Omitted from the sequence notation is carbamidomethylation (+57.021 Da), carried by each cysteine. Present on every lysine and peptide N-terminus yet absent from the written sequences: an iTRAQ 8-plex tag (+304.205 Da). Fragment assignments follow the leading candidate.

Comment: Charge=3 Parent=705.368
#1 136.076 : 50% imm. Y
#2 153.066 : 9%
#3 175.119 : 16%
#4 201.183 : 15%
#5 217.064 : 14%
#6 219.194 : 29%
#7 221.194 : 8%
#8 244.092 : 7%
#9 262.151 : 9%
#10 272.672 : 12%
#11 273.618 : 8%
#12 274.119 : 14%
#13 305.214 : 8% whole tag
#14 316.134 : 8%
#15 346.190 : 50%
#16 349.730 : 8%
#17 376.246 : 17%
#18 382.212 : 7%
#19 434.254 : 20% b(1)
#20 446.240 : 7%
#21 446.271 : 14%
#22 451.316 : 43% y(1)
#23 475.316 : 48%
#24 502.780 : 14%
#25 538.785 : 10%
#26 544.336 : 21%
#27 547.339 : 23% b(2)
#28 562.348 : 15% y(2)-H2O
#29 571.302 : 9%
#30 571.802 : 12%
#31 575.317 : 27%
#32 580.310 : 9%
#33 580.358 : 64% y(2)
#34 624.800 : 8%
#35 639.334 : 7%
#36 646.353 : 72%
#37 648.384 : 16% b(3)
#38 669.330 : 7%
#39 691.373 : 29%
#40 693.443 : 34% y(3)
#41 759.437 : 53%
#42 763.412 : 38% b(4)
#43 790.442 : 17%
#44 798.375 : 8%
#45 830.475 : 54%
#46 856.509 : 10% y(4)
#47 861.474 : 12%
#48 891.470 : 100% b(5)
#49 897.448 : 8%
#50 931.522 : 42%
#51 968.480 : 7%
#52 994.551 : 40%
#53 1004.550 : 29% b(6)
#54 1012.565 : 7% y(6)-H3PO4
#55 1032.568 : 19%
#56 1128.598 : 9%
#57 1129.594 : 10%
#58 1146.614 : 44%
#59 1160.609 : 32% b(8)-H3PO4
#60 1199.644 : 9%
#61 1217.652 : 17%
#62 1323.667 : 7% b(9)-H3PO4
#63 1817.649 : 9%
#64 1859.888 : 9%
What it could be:
1) ELTDQLSS[+79.9663]YLEK (0.50)
2) ELTDQLS[+79.9663]SYLEK (0.45)
These differ only in where the modification sits.

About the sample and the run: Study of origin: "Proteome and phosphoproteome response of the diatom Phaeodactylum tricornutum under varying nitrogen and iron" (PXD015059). Biological source: Phaeodactylum tricornutum. Experimental condition: material: cells; fraction: fraction 3. What were the spectra measured on? LTQ Orbitrap Velos.